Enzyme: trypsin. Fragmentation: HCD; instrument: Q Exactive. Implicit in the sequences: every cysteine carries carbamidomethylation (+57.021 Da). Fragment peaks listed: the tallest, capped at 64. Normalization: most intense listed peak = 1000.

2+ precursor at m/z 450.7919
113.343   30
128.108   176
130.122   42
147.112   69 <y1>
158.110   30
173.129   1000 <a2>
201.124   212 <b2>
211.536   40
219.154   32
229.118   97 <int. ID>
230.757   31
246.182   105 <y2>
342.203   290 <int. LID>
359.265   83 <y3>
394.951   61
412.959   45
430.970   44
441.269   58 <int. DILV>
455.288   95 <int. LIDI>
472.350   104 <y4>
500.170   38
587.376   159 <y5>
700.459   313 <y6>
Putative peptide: SLIDILVK
Posterior probability: 99%
Monoisotopic mass: 899.5692 Da
Precursor mass error: +0.1 ppm
Cleavages seen: 6 of 7
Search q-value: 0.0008
Peptide ends: one end was not made by the enzyme